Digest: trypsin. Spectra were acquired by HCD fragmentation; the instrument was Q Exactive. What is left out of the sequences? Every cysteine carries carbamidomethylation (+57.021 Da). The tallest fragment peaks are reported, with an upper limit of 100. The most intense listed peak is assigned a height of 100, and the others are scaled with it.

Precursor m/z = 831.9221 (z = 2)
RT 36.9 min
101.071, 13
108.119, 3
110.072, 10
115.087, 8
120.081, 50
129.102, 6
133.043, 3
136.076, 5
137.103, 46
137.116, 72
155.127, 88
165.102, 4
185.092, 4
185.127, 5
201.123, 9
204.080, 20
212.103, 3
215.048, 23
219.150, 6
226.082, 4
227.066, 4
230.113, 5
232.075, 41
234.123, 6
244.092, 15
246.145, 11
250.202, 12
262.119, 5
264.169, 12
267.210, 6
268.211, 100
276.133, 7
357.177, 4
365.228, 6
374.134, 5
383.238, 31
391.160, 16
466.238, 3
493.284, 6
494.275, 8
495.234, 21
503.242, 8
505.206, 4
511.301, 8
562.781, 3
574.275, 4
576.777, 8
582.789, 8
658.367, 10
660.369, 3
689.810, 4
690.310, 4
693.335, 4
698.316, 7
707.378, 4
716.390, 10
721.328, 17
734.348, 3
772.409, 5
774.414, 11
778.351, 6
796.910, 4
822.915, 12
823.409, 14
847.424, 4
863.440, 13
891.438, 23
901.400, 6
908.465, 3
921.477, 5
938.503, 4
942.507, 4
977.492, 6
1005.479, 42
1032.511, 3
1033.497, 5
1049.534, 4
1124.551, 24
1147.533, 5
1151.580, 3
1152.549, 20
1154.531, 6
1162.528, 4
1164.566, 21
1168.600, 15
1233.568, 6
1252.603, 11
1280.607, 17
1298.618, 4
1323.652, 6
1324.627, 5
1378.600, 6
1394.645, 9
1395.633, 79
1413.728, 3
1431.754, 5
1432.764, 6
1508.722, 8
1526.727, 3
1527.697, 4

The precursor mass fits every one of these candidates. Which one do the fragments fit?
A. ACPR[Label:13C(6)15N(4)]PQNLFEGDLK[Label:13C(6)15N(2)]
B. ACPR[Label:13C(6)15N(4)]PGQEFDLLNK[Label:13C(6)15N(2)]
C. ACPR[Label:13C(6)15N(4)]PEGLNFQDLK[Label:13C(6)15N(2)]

Which one? C, ACPR[Label:13C(6)15N(4)]PEGLNFQDLK[Label:13C(6)15N(2)]. Matches among the b and y ions: 12 for A, 7 for B and 23 for C.

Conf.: 99%
Fragment ions: 268.211 is y2+, 155.127 is y1+, 1395.633 is b12+, 137.116 is y1-H2O+, 120.081 is immonium F, 1005.479 is b9+, 232.075 is b2+, 383.238 is y3+, 1124.551 is a10+, 891.438 is b8+, 495.234 is b4+, 204.080 is a2+, 1152.549 is b10+, 1280.607 is b11+, 721.328 is b6+, 391.160 is int. FQD, 244.092 is int. QD, 1168.600 is y10+, 823.409 is precursor-NH3++, 101.071 is immonium Q, 863.440 is a8+, 250.202 is y2-H2O+, 822.915 is precursor-H2O++, 264.169 is int. PR[Label:13C(6)15N(4)], 1252.603 is a11+, 716.390 is y12++, 658.367 is y5+, 503.242 is b9++, 1508.722 is b13+, 576.777 is b10++, 511.301 is y4+, 494.275 is y4-NH3+, 698.316 is b12++, 276.133 is int. FQ, 493.284 is y4-H2O+, 1432.764 is y12+ 13C, 778.351 is b7+, 1378.600 is b12-NH3+, 234.123 is int. NF-CO, 365.228 is y3-H2O+, 1431.754 is y12+, 772.409 is y6+, 262.119 is int. NF, 505.206 is int. NFQD, 707.378 is y12-H2O++, 942.507 is y8+, 690.310 is b12-NH3++ 13C, 689.810 is b12-NH3++, 357.177 is int. QDL, 574.275 is b5-H2O+, 693.335 is a6+, 1151.580 is y10-NH3+, 660.369 is int. PR[Label:13C(6)15N(4)]PEGL, 133.043 is immonium C(cam)